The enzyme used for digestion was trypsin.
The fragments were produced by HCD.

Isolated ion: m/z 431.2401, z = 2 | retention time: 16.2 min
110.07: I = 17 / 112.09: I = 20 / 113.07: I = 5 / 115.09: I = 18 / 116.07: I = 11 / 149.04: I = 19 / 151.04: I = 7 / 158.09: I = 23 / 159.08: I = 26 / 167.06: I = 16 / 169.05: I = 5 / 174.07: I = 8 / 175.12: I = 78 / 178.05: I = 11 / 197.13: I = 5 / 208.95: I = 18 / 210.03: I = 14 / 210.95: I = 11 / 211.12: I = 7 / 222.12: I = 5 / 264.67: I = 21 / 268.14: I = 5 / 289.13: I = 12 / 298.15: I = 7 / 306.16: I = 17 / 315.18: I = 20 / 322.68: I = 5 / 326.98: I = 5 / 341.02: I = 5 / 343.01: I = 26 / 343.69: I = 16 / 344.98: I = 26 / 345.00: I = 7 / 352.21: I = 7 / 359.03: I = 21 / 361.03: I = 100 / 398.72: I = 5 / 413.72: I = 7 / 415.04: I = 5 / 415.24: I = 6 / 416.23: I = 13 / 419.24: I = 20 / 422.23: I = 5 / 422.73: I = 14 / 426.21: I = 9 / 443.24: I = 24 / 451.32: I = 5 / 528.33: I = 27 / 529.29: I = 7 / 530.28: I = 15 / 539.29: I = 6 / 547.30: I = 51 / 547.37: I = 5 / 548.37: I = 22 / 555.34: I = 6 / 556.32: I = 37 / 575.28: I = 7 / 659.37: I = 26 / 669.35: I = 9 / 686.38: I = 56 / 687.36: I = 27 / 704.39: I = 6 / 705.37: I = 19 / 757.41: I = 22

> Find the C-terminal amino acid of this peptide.
Arginine, i.e. R.

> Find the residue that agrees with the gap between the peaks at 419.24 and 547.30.
The distance between the peaks is 128.06, which fits the residue mass of glutamine (Q), 128.06.

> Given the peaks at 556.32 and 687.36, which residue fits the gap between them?
The difference is 131.04, which corresponds to methionine (M), residue mass 131.04.

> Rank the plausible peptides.
SARQIMR (prob. 95%)

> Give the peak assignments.
imm R-NH3 (112.09), y1-NH3 (158.09), b2 (159.08), y1 (175.12), b4++ (222.12), y2-NH3 (289.13), b3-NH3 (298.15), y2 (306.16), b3 (315.18), y5-NH3++ (343.69), y5++ (352.21), a4 (415.24), y3 (419.24), p-H2O++ (422.23), p-NH3++ (422.73), b4-NH3 (426.21), b4 (443.24), a5 (528.33), y4-H2O (529.29), y4-NH3 (530.28), b5-NH3 (539.29), y4 (547.30), b5 (556.32), a6 (659.37), b6-H2O (669.35), y5-NH3 (686.38), b6 (687.36), y6-NH3 (757.41)

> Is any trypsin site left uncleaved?
The sequence shows 1: after R3.